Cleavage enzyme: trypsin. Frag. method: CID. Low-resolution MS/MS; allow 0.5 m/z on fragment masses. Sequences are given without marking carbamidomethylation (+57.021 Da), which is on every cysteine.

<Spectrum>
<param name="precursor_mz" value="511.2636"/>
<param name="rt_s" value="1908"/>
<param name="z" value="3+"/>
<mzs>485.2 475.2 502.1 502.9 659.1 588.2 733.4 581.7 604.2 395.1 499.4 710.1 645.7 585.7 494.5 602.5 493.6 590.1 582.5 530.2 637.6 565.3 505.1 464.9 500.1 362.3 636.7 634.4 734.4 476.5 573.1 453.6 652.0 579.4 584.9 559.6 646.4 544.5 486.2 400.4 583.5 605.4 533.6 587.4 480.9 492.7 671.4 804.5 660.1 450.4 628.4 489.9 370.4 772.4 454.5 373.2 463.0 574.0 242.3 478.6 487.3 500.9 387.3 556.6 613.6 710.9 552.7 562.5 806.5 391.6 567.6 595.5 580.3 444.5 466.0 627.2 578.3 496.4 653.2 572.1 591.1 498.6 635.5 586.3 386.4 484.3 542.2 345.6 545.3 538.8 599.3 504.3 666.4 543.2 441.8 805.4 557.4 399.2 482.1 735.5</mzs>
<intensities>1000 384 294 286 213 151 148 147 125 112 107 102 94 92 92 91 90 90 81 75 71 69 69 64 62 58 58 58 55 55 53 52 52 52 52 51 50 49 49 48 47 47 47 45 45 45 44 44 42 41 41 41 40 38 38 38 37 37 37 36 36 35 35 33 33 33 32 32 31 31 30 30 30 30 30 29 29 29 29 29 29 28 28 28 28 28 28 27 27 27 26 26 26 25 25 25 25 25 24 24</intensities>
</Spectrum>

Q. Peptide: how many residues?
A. It has 13 residues.

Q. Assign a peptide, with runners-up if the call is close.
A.
* LKQPCTAEELSQK, probability 0.99

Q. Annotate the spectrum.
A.
475.2	y4
604.2	y5
733.4	y6
581.7	y10++
645.7	y11++
710.1	y12++
627.2	b5
585.7	b10++
605.4	y5 M+1
734.4	y6 M+1

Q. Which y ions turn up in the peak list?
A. y4, y5, y6, y10, y11 and y12.

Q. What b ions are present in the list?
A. b5 and b10.

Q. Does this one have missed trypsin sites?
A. Missed cleavage count: 1; located after K2.

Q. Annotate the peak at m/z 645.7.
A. Peak m/z 645.7 -> y11++: the last 11 residues (QPCTAEELSQK), charge 2+.